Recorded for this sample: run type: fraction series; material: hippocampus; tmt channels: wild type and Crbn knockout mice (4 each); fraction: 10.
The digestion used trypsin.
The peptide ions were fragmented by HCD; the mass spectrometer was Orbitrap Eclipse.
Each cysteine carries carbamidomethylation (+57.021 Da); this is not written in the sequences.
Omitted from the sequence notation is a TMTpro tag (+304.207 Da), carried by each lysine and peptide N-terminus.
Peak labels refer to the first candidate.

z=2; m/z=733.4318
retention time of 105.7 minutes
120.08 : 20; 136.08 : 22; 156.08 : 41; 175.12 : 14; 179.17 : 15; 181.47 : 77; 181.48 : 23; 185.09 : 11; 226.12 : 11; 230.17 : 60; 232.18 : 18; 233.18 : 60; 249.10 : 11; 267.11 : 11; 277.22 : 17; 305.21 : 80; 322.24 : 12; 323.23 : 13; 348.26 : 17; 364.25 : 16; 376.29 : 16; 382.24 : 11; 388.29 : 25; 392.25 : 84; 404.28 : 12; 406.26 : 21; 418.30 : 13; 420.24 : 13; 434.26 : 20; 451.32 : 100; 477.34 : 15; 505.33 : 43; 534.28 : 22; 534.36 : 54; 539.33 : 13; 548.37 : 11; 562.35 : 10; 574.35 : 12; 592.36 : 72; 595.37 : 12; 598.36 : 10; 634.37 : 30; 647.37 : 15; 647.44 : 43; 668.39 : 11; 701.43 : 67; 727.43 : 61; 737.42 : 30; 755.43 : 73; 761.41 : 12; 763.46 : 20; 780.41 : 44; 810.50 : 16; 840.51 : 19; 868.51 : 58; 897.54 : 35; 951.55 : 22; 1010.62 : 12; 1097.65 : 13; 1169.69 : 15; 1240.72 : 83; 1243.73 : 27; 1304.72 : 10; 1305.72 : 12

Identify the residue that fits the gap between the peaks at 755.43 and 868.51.
Observed difference: 113.08. Matching residue: leucine or isoleucine (L/I). Residue mass: 113.08.

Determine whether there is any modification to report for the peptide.
Yes, specifically oxidation on M6.

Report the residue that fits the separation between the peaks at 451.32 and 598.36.
The peaks are 147.04 apart, matching methionine (M) with oxidation with residue mass 147.04.

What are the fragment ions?
- 451.32: y1 +K
- 598.36: y2 +M[Oxidation]
- 392.25: b1 +S
- 505.33: b2 +L
- 592.36: b3 +S
- 755.43: b4 +Y
- 868.51: b5 +L
- 534.36: y2-CH4SO
- 647.44: y3-CH4SO
- 810.50: y4-CH4SO
- 897.54: y5-CH4SO
- 1010.62: y6-CH4SO
- 574.35: b3-H2O
- 737.42: b4-H2O
- 951.55: b6-CH4SO
- 364.25: a1
- 477.34: a2
- 727.43: a4
- 840.51: a5
- 701.43: precursor-CH4SO^2
- 136.08: imm(Y)
- 305.21: intact tag

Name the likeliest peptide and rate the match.
SLSYLM[Oxidation]K
Estimated probability: 99%